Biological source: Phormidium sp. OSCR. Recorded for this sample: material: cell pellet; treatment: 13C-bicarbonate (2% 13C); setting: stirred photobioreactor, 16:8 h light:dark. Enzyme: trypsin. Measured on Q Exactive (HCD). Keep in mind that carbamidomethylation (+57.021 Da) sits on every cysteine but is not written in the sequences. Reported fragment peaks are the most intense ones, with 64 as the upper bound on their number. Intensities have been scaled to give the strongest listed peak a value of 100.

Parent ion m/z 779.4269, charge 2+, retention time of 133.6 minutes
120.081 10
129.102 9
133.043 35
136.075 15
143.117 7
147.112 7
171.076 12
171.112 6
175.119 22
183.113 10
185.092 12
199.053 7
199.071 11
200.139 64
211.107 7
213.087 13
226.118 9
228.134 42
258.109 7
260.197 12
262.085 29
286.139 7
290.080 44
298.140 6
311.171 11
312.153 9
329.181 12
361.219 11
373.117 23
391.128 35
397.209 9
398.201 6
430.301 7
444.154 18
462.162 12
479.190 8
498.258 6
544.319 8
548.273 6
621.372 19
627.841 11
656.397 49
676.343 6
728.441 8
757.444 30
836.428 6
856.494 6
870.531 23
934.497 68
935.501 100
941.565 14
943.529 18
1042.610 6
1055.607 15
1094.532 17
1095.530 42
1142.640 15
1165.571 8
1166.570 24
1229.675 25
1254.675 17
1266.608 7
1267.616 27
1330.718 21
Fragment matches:
m/z 147.112: y1
m/z 260.197: y2
m/z 430.301: y4
m/z 656.397: y6
m/z 757.444: y7
m/z 870.531: y8
m/z 941.565: y9
m/z 1055.607: y10
m/z 1142.640: y11
m/z 1229.675: y12
m/z 1330.718: y13
m/z 228.134: b2
m/z 329.181: b3
m/z 129.102: y1-H2O
m/z 211.107: b2-NH3
m/z 311.171: b3-H2O
m/z 312.153: b3-NH3
m/z 398.201: b4-H2O
m/z 200.139: a2
m/z 298.140: internal PEA
m/z 397.209: internal PEAV
Putative peptide: NLTSSNALTPEAVLK
Conf.: confident
Modified residues: none; Formula: C67H116N18O24; Calculated monoisotopic mass: 1556.8410 Da; Share of listed intensity explained: 34%; Bonds covered: 11 of 14; Observed mass: 1556.839 Da; Residues whose order the peaks leave open: N1-L2, P10-E11, A12-V13
Likely co-fragmented peptide: CETACPTDFLSVR/2 at m/z 778.35, with y1 175.119, b2 290.080, y3 361.219, b3 391.128, b4 462.162, y5 621.372, y8 934.497, y9 1094.532, y10 1165.571, y11 1266.608